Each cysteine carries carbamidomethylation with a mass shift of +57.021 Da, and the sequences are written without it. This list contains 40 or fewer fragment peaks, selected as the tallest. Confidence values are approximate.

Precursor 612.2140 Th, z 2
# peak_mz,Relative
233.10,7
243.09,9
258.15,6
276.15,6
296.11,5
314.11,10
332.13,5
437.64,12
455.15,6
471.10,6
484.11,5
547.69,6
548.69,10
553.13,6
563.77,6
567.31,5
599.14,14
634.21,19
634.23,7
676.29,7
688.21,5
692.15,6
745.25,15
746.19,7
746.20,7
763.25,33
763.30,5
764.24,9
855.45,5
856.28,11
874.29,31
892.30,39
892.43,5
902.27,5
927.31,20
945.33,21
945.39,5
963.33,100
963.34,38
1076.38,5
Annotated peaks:
ion	m/z
a2	233.10
y2	276.15
b3-18	314.11
b3	332.13
y6-18^2+	437.64
y8^2+	547.69
y4	634.21
y5-18	745.25
y5	763.25
y6-18	874.29
y6	892.30
y7-18	945.33
y7	963.33
y8-18	1076.38
Peptide call: EMAEEY(ph)DEK
Confidence in the match: 99%
Monoisotopic mass: 1222.4101 Da
Bonds covered: 6 of 8
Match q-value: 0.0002
Protein match: Protein DPCD (DPCD, Q9BVM2)
Residues: 35-43
Protein's organism: Homo sapiens
Measured neutral mass: 1222.413 Da
Residues whose order the peaks leave open: Y6-D7, E8-K9

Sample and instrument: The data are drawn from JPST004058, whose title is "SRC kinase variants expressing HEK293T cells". Sample origin: Homo sapiens. The proteins had been digested by trypsin.